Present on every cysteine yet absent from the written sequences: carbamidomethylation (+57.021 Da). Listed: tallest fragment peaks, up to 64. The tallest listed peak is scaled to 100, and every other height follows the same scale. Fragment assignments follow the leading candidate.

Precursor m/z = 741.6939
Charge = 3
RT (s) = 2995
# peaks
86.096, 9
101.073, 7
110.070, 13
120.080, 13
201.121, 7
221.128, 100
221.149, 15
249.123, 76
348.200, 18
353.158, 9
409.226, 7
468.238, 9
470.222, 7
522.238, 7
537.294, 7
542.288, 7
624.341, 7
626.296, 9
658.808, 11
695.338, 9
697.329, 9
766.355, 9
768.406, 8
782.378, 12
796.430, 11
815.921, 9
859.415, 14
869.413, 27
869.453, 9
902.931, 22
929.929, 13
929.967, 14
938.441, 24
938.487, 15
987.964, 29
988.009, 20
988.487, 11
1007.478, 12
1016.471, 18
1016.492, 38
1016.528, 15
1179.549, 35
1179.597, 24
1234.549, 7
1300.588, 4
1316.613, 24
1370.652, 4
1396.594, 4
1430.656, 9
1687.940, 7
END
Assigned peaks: {"y3 +SFR": 409.226, "y6 +ASQ": 695.338, "y7 +S": 782.378, "y8 +S": 869.413, "y9 +F": 1016.471, "y10 +Y": 1179.549, "y11 +H": 1316.613, "y11++": 658.808, "y12 +N": 1430.656, "y13++ +T": 766.355, "y15++ +SV": 859.415, "y16++ +S": 902.931, "y17++ +A": 938.441, "y18++ +V": 987.964, "b2 +TF": 249.123, "b3 +V": 348.200, "y17-NH3++": 929.929, "a2": 221.128, "TNH internal": 353.158, "Q immonium": 101.073, "H immonium": 110.070, "F immonium": 120.080}
Top candidate: TFVASSVTNHYFSSASQSFR
Confidence: high
Chemical formula: C99H143N27O32; Calculated mass: 2222.0392 Da; Precursor mass error: +9.3 ppm; Share of listed intensity explained: 62%; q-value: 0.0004; Protein match: HomB (homB, B6RSE8); Order taken from the database: T1-F2, S6-V7, A15-Q17, S18-R20

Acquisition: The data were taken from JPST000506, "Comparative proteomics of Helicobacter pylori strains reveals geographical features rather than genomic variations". Experimental condition: organism: Helicobacter pylori. Proteolysis was carried out with trypsin.